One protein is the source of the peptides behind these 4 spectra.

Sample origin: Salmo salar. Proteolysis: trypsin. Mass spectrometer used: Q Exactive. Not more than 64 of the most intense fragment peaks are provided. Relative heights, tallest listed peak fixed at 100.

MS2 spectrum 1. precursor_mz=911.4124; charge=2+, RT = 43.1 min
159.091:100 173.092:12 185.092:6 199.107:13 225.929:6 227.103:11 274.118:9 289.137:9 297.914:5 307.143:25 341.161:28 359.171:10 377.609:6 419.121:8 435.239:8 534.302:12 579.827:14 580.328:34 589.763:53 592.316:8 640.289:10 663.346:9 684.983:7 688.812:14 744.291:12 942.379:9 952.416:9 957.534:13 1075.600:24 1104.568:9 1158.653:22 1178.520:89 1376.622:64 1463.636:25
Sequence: ATWSPTPEC[+57.0215]EEVKC[+57.0215]K [high]
Explained peaks:
159.091 100 W immonium
173.092 12 b2
185.092 6 SP internal
199.107 13 PT internal
225.929 6 none
227.103 11 PE internal
274.118 9 WS internal
289.137 9 none
297.914 5 none
307.143 25 y2
341.161 28 b3-H2O
359.171 10 b3
377.609 6 none
419.121 8 EC[+57.0215]E internal
435.239 8 y3
534.302 12 y4
579.827 14 none
580.328 34 none
589.763 53 y9^2
592.316 8 none
640.289 10 y10^2
663.346 9 y5
684.983 7 none
688.812 14 y11^2
744.291 12 PEC[+57.0215]EEV internal
942.379 9 none
952.416 9 y7
957.534 13 none
1075.600 24 none
1104.568 9 none
1158.653 22 none
1178.520 89 y9
1376.622 64 y11
1463.636 25 y12

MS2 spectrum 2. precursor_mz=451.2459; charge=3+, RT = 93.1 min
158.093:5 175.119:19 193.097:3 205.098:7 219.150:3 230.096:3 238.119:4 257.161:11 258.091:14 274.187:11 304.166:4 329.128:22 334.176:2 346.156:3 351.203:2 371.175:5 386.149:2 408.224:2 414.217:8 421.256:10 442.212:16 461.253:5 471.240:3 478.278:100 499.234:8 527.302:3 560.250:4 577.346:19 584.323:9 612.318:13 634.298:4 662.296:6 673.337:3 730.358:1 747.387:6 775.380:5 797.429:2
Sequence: LPC[+57.0215]AIGYVGFVR [high]
Explained peaks:
158.093 5 y1-NH3
175.119 19 y1
193.097 3 none
205.098 7 GF internal
219.150 3 none
230.096 3 PC[+57.0215]-CO internal
238.119 4 none
257.161 11 y2-NH3
258.091 14 PC[+57.0215] internal
274.187 11 y2
304.166 4 VGF internal
329.128 22 PC[+57.0215]A internal
334.176 2 IGY internal
346.156 3 none
351.203 2 none
371.175 5 b3
386.149 2 none
408.224 2 none
414.217 8 a4
421.256 10 y3
442.212 16 b4
461.253 5 y4-NH3
471.240 3 none
478.278 100 y4
499.234 8 PC[+57.0215]AIG internal
527.302 3 none
560.250 4 none
577.346 19 y5
584.323 9 a6
612.318 13 b6
634.298 4 none
662.296 6 PC[+57.0215]AIGY internal
673.337 3 none
730.358 1 none
747.387 6 a7
775.380 5 b7
797.429 2 y7

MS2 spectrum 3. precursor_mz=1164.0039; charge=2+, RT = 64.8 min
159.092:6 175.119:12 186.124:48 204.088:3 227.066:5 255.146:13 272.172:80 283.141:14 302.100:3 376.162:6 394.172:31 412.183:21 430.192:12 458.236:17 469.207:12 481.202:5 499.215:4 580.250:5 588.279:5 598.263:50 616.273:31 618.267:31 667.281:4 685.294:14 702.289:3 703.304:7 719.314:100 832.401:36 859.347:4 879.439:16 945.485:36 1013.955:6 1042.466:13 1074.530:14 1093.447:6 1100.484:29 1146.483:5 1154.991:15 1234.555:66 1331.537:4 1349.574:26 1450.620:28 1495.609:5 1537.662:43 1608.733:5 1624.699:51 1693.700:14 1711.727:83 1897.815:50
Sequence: EDGKWSSSTDC[+57.0215]ELITC[+57.0215]GEPR [high]
Explained peaks:
159.092 6 W immonium
175.119 12 y1
186.124 48 GK internal
204.088 3 none
227.066 5 b2-H2O
255.146 13 y2-NH3
272.172 80 y2
283.141 14 none
302.100 3 b3
376.162 6 none
394.172 31 none
412.183 21 b4-H2O
430.192 12 b4
458.236 17 y4
469.207 12 none
481.202 5 none
499.215 4 none
580.250 5 none
588.279 5 a5
598.263 50 b5-H2O
616.273 31 b5
618.267 31 y5
667.281 4 none
685.294 14 b6-H2O
702.289 3 y6-NH3
703.304 7 b6
719.314 100 y6
832.401 36 y7
859.347 4 b8-H2O
879.439 16 none
945.485 36 y8
1013.955 6 none
1042.466 13 none
1074.530 14 y9
1093.447 6 b10
1100.484 29 none
1146.483 5 none
1154.991 15 prec-H2O^2
1234.555 66 y10
1331.537 4 none
1349.574 26 y11
1450.620 28 y12
1495.609 5 b13
1537.662 43 y13
1608.733 5 none
1624.699 51 y14
1693.700 14 y15-H2O
1711.727 83 y15
1897.815 50 y16

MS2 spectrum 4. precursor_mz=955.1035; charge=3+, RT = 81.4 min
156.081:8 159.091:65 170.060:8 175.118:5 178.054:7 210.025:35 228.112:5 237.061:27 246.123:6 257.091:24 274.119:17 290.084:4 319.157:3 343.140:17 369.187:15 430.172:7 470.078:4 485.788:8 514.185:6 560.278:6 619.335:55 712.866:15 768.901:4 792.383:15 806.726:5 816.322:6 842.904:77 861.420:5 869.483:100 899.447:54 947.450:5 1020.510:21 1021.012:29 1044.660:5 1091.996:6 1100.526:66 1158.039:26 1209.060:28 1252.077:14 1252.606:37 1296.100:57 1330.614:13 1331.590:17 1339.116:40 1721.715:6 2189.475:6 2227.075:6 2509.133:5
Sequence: WSSSTDC[+57.0215]ELITC[+57.0215]GEPRDPLVSSPNR [high]
Explained peaks:
156.081 8 none
159.091 65 W immonium
170.060 8 none
175.118 5 y1
178.054 7 none
210.025 35 none
228.112 5 none
237.061 27 none
246.123 6 a2
257.091 24 none
274.119 17 b2
290.084 4 none
319.157 3 none
343.140 17 b3-H2O
369.187 15 y3-NH3
430.172 7 b4-H2O
470.078 4 none
485.788 8 none
514.185 6 none
560.278 6 y5
619.335 55 y11^2
712.866 15 none
768.901 4 none
792.383 15 y14^2
806.726 5 none
816.322 6 none
842.904 77 y15^2
861.420 5 none
869.483 100 y8
899.447 54 y16^2
947.450 5 none
1020.510 21 y18^2
1021.012 29 y18^2 isotope
1044.660 5 none
1091.996 6 none
1100.526 66 y19^2
1158.039 26 y20^2
1209.060 28 none
1252.077 14 y22^2
1252.606 37 none
1296.100 57 none
1330.614 13 none
1331.590 17 none
1339.116 40 y24^2
1721.715 6 none
2189.475 6 none
2227.075 6 none
2509.133 5 none

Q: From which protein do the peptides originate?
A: Complement factor H (LOC106595673, A0ABM3CBC1).

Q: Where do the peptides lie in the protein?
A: LPCAIGYVGFVR (55-66), ATWSPTPECEEVKCK (258-272), EDGKWSSSTDCELITCGEPR (321-340), WSSSTDCELITCGEPRDPLVSSPNR (325-349).

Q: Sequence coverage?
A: 56 of 825 residues (7%).